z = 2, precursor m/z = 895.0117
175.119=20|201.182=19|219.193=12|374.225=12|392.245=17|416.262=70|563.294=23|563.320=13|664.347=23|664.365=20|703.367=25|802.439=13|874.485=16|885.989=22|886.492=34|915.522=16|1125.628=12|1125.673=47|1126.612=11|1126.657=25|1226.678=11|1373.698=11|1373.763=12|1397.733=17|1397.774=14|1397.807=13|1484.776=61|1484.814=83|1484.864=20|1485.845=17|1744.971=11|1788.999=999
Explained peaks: [(175.119, "y1"), (392.245, "b1"), (416.262, "y4"), (664.365, "b4"), (703.367, "y7"), (802.439, "y8"), (874.485, "b6"), (885.989, "prec-H2O++"), (886.492, "prec-NH3++"), (915.522, "y9"), (1125.673, "y11"), (1373.763, "b11"), (1397.774, "y14")]
Peptide candidates:
1. (+304.21)-SGNTPILVATDVAAR (confidence 0.99)
Theoretical neutral mass: 1788.0048 Da; Error: +2.3 ppm; Explained intensity: 19%; Measured neutral mass: 1788.009 Da

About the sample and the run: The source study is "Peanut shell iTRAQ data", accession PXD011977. The specimen is from Arachis hypogaea. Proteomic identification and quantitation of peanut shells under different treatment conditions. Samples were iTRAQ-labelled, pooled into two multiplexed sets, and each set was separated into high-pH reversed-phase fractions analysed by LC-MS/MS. Digested with trypsin. The experiment used TripleTOF 5600 as its mass spectrometer.